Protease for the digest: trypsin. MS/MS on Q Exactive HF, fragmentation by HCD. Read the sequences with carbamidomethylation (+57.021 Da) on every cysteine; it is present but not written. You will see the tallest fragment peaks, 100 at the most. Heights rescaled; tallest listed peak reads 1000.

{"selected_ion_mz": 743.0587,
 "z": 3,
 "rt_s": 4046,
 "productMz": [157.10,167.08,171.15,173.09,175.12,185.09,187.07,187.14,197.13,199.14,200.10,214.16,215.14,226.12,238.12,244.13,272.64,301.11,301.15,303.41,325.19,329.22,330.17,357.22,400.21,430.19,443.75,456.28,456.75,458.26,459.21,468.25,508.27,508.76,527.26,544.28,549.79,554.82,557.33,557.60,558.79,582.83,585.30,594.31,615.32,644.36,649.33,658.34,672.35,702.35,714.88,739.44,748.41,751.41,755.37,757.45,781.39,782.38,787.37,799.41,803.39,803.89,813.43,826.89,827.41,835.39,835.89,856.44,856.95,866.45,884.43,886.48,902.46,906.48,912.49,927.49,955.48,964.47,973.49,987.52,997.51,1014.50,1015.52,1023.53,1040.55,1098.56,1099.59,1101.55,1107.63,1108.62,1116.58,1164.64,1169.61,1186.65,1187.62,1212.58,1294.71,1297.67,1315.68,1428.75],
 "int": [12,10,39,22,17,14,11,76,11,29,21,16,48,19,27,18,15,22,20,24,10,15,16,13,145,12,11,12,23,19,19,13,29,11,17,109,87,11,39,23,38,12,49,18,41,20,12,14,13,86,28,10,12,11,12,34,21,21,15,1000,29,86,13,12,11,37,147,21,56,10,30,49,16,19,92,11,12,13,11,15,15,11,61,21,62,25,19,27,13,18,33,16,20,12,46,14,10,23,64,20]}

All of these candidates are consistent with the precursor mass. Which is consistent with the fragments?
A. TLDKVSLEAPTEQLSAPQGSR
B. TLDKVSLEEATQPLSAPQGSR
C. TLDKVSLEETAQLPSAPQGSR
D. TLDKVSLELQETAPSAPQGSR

C, TLDKVSLEETAQLPSAPQGSR. b and y ion matches: 13 for A, 22 for B, 28 for C and 17 for D.

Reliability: high, 99%
Annotated peaks:
799.41: y8
400.21: y8^2
544.28: y5
912.49: y9
549.79: b10-18^2
702.35: y7
187.14: a2
1315.68: b12
1040.55: y10
1015.52: b9
585.30: b11-18^2
886.48: b8
215.14: b2
1187.62: b11
615.32: y6
557.33: b5
558.79: b10^2
757.45: b7
1116.58: b10
508.27: b9^2
714.88: b13^2
1098.56: b10-18
1297.67: b12-18
456.75: y9^2
173.09: TA internal
1023.53: y10-17
200.10: AQ internal
781.39: y8-18
782.38: y8-17
1428.75: b13
301.15: TAQ internal
1169.61: b11-18
644.36: b6
226.12: PQ internal
458.26: b4
594.31: b11^2
244.13: DK internal
527.26: y5-17
175.12: y1
330.17: b3
272.64: y5^2
997.51: b9-18
185.09: PS internal
658.34: b12^2
357.22: LDK internal
157.10: PS-28 internal
430.19: ETAQ internal
456.28: LDKV internal
649.33: b12-18^2
827.41: y16-17^2
197.13: b2-18
443.75: b8^2
739.44: b7-18
167.08: PS-18 internal